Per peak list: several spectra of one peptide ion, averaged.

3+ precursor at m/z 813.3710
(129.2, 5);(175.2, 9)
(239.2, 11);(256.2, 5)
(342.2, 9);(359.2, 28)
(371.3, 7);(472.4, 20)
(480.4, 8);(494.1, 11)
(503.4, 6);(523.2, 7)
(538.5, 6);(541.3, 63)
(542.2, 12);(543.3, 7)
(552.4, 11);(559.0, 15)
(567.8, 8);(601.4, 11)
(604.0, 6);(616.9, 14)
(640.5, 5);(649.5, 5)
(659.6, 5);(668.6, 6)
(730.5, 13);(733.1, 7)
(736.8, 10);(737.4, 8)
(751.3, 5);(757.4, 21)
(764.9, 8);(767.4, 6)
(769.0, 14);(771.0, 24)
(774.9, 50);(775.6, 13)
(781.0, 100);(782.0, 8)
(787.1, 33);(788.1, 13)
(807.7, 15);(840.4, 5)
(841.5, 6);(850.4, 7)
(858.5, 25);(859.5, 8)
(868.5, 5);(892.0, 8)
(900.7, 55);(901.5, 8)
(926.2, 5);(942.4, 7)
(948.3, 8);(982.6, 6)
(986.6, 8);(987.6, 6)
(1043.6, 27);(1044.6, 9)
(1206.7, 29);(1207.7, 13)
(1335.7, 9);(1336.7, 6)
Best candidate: VRDST[Phospho]PETHEYGKQEEIPSR, probability 0.60; VRDS[Phospho]TPETHEYGKQEEIPSR, probability 0.35
The peaks do not settle the modification site.
Fragment annotation for the first candidate: {"175.2": "y1", "239.2": "b2-17", "256.2": "b2", "342.2": "y3-17", "359.2": "y3", "371.3": "b3", "472.4": "y4", "494.1": "y8(2+)", "503.4": "b9-98(2+)", "541.3": "b5-98", "542.2": "b5-98 isotope", "552.4": "b9(2+)", "567.8": "b10-98(2+)", "601.4": "y5", "604.0": "y10(2+)", "616.9": "b10(2+)", "649.5": "b11-98(2+)", "668.6": "y11(2+)", "730.5": "y6", "736.8": "y12(2+)", "767.4": "b7-98", "781.0": "prec-98(3+)", "787.1": "y13(2+)", "807.7": "prec-18(3+)", "840.4": "y7-18", "841.5": "y7-17", "858.5": "y7", "859.5": "y7 isotope", "868.5": "b8-98", "900.7": "y15(2+)", "986.6": "y8", "987.6": "y8 isotope", "1043.6": "y9", "1044.6": "y9 isotope", "1206.7": "y10", "1207.7": "y10 isotope", "1335.7": "y11", "1336.7": "y11 isotope"}

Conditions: Sample organism: Zea mays. MS2 fragmentation method: HCD. The fragment scans are low resolution (about ±0.5 m/z).